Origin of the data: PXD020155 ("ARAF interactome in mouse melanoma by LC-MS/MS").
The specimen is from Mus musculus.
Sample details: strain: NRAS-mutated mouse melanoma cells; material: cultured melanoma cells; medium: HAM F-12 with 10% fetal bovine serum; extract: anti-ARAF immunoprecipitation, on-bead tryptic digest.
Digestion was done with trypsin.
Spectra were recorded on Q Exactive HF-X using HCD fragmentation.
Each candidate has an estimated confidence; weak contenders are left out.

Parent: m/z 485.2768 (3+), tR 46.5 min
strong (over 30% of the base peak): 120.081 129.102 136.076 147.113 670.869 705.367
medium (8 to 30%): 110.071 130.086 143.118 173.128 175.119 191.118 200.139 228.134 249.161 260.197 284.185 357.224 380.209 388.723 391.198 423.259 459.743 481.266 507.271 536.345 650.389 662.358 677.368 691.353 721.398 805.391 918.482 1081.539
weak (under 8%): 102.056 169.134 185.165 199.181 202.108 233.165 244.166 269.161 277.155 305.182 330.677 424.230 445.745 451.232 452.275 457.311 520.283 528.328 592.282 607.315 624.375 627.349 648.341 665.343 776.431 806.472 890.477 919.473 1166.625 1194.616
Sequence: ISRYQGVNLYIK [near certain]
PTMs: none; Calculated monoisotopic mass: 1452.8089 Da; Precursor mass error: -0.2 ppm; Share of listed intensity explained: 65%; Bonds covered: 11 of 11; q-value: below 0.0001; Protein match: Polyadenylate-binding protein (Pabpc4, Q6PHQ9); Residues whose order the peaks leave open: none
Labelled peaks: 129.102 -> y1-H2O, 130.086 -> y1-NH3, 136.076 -> imm. Y, 147.113 -> y1, 173.128 -> a2, 200.139 -> int. NL-CO, 228.134 -> int. NL, 249.161 -> int. LY-CO, 260.197 -> y2, 277.155 -> int. LY, 357.224 -> b3, 391.198 -> int. NLY, 423.259 -> y3, 451.232 -> b8-NH3++, 459.743 -> b8++, 520.283 -> b4, 536.345 -> y4, 627.349 -> y10++, 648.341 -> b5, 650.389 -> y5, 662.358 -> y11-NH3++, 670.869 -> y11++, 677.368 -> a6, 705.367 -> b6, 806.472 -> y7, 890.477 -> a8, 918.482 -> b8, 1166.625 -> a10, 1194.616 -> b10